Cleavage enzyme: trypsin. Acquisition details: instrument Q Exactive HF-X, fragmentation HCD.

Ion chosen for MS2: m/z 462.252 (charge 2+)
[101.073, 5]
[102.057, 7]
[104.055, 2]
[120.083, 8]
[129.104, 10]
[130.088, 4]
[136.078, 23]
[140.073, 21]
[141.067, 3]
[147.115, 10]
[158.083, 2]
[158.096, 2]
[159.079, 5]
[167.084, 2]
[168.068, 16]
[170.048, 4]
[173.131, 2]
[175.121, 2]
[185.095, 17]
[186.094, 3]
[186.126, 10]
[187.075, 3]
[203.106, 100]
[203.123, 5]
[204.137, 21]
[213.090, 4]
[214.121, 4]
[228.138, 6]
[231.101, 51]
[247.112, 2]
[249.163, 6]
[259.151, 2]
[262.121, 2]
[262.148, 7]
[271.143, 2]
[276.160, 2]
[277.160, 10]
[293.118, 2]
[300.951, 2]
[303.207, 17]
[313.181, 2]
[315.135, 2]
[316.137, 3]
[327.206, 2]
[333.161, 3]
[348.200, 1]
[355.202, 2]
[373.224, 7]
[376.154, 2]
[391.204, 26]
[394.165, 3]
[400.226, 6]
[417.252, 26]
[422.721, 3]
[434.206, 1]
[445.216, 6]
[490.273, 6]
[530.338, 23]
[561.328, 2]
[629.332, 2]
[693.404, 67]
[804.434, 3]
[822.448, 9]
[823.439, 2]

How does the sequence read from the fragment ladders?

The precursor ion (m/z 462.252, charge 2+) has a neutral mass of 922.489 Da.

Series: y; read from: C-terminus; start: water plus a proton (19.018):
y1 147.115: +128.097 = K
y2 204.137: +57.022 = G
y3 303.207: +99.070 = V
y4 417.252: +114.045 = N
y5 530.338: +113.086 = L/I
y6 693.404: +163.066 = Y
y7 822.448: +129.044 = E
From the final y ion to the full peptide (MH+): 101.05 = T

b series, N-terminal residue first, counted from a proton (1.007):
b2 231.101: +230.094 = a gap consistent with E + T, or M + V
b3 394.165: +163.064 = Y

Sequence matched: TEYLNVGK (theoretical mass 922.476 Da). Caveat: nothing in these steps tells L from I.

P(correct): 99%
Identified fragments: immonium E = 102.057, y1-H2O = 129.104, y1-NH3 = 130.088, immonium Y = 136.078, y1 = 147.115, y2-H2O = 186.126, a2 = 203.106, y2 = 204.137, b2-H2O = 213.090, int NV = 214.121, int LN = 228.138, b2 = 231.101, int YL-CO = 249.163, int NVG = 271.143, int YL = 277.160, int EY = 293.118, y3 = 303.207, int LNV = 327.206, b3-H2O = 376.154, int YLN = 391.204, b3 = 394.165, y4-NH3 = 400.226, y4 = 417.252, int YLNV = 490.273, y5 = 530.338, y6 = 693.404, y7-H2O = 804.434, y7 = 822.448